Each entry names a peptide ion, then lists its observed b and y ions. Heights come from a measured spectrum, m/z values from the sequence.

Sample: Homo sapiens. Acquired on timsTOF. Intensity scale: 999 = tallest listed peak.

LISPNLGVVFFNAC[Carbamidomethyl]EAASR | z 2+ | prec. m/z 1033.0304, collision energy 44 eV
227.175 | 333 (b2+)
262.151 | 517 (y2+)
314.207 | 359 (b3+)
333.188 | 286 (y3+)
404.225 | 278 (y4+)
525.303 | 999 (b5+)
533.268 | 179 (y5+)
638.387 | 414 (b6+)
693.298 | 525 (y6+)
695.409 | 756 (b7+)
764.336 | 269 (y7+)
794.477 | 406 (b8+)
878.378 | 658 (y8+)
893.545 | 427 (b9+)
1025.447 | 384 (y9+)
1040.614 | 367 (b10+)
1172.515 | 794 (y10+)
1187.682 | 115 (b11+)
1271.584 | 517 (y11+)
1301.725 | 111 (b12+)
1370.652 | 470 (y12+)
1427.674 | 692 (y13+)
1532.793 | 102 (b14+)

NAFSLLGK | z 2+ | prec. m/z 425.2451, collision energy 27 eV
204.134 | 448 (y2+)
317.218 | 940 (y3+)
430.302 | 584 (y4+)
517.334 | 460 (y5+)
646.356 | 415 (b6+)
664.403 | 999 (y6+)
735.440 | 402 (y7+)

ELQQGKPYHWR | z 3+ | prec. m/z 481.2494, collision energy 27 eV
361.198 | 250 (y2+)
371.193 | 158 (b3+)
379.690 | 216 (y5++)
443.738 | 202 (y6++)
472.248 | 250 (y7++)
472.745 | 267 (b8++)
498.257 | 164 (y3+)
499.251 | 78 (b4+)
536.278 | 219 (y8++)
600.307 | 122 (y9++)
656.849 | 181 (y10++)
661.320 | 139 (y4+)
758.373 | 999 (y5+)
781.420 | 48 (b7+)
886.468 | 68 (y6+)
943.490 | 142 (y7+)
944.484 | 125 (b8+)

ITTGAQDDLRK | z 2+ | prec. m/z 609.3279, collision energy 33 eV
416.298 | 320 (y3+)
444.245 | 167 (b5+)
531.325 | 243 (y4+)
646.352 | 497 (y5+)
687.331 | 284 (b7+)
774.410 | 999 (y6+)
802.358 | 259 (b8+)
845.448 | 309 (y7+)
902.469 | 649 (y8+)
1003.517 | 639 (y9+)
1071.543 | 183 (b10+)
1104.564 | 325 (y10+)

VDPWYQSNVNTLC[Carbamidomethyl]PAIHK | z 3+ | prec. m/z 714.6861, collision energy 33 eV
284.172 | 340 (y2+)
363.192 | 474 (y6++)
397.256 | 137 (y3+)
419.734 | 448 (y7++)
468.293 | 255 (y4+)
470.258 | 130 (y8++)
498.235 | 329 (b4+)
527.279 | 448 (y9++)
565.346 | 999 (y5+)
576.813 | 470 (y10++)
633.835 | 477 (y11++)
661.298 | 385 (b5+)
677.351 | 174 (y12++)
725.376 | 973 (y6+)
741.380 | 511 (y13++)
789.357 | 137 (b6+)
822.912 | 544 (y14++)
838.460 | 278 (y7+)
876.389 | 178 (b7+)
915.951 | 403 (y15++)
939.508 | 548 (y8+)
964.478 | 396 (y16++)
990.432 | 314 (b8+)
1021.991 | 178 (y17++)
1053.551 | 326 (y9+)
1089.500 | 130 (b9+)
1152.619 | 178 (y10+)
1203.543 | 96 (b10+)
1266.662 | 107 (y11+)
1353.694 | 137 (y12+)
1481.753 | 163 (y13+)
1577.705 | 178 (b13+)